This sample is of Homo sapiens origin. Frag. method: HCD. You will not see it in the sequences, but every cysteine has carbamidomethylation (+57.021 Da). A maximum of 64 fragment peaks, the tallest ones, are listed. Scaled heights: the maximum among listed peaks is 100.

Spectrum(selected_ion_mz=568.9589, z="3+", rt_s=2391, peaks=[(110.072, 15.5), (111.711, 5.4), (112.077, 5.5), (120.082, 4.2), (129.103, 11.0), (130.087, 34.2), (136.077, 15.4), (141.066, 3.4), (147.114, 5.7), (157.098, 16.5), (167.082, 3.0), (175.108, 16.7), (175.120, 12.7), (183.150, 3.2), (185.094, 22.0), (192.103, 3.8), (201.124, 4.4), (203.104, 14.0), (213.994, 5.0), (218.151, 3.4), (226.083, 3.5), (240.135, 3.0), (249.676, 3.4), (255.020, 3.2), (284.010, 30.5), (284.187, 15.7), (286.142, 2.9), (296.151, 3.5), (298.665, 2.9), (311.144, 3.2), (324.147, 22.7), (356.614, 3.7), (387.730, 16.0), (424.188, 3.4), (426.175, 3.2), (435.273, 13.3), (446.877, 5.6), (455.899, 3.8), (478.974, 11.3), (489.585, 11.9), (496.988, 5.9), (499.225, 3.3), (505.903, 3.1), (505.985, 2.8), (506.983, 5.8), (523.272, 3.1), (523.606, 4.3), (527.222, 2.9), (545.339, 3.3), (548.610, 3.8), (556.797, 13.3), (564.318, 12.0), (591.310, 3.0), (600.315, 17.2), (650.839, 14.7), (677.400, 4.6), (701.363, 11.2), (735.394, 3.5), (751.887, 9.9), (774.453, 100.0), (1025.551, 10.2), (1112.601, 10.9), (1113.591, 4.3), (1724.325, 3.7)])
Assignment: TTTTTSSGGHPLEFLR
How sure: 99%
Mods: none; Formula: C73H117N21O26; Monoisotopic mass: 1703.8479 Da; Error: +4.1 ppm; Explained intensity: 50%; Observed mass: 1703.855 Da; Residues whose order the peaks leave open: G8-H10, F14-L15
Ion assignments: 110.072 [immonium H]; 120.082 [immonium F]; 175.108 [a2+]; 175.120 [y1+]; 185.094 [b2-H2O+]; 203.104 [b2+]; 286.142 [b3-H2O+]; 387.730 [y6++]; 435.273 [y3+]; 556.797 [y10++]; 564.318 [y4+]; 591.310 [y11-H2O++]; 600.315 [y11++]; 650.839 [y12++]; 677.400 [y5+]; 701.363 [y13++]; 751.887 [y14++]; 774.453 [y6+]; 1025.551 [y9+]